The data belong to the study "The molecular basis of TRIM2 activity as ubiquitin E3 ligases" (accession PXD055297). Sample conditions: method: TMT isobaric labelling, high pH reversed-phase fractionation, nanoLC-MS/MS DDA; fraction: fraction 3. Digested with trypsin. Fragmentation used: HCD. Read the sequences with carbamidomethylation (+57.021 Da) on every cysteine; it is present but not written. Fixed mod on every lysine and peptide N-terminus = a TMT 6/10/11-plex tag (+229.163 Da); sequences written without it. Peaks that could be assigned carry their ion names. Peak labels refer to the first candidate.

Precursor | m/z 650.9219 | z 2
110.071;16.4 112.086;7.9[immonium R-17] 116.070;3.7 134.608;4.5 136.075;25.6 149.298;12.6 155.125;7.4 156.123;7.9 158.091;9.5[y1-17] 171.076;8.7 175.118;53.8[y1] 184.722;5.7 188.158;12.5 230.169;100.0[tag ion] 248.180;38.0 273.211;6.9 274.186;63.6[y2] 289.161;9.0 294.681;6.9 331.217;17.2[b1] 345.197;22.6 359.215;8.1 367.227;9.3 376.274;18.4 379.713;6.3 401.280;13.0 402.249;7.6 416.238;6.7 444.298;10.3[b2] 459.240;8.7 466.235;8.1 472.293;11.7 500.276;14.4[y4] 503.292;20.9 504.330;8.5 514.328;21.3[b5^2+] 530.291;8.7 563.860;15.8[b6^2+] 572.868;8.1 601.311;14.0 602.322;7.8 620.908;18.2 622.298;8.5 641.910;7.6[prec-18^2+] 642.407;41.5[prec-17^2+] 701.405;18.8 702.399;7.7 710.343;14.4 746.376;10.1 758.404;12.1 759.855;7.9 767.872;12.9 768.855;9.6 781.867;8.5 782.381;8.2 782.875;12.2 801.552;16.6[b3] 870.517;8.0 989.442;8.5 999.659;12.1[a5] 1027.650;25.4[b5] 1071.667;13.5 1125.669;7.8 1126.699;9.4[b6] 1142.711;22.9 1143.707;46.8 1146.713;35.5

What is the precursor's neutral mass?
A neutral mass of 1299.829 Da follows from (m/z − 1.00728) × 2.

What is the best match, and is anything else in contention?
TLKPEVR [0.85]

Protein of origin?
E3 SUMO-protein ligase PIAS4 (PIAS4, Q8N2W9, Homo sapiens), residues 126 to 132 (other genes whose proteins hold it: 1).

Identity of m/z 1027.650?
The peak at m/z 1027.650 belongs to b5, i.e. the first 5 residues (TLKPE), charge 1+.

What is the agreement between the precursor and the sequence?
Theoretical m/z 650.9213; mass error +0.9 ppm.

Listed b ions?
b1, b2, b3, b5 and b6.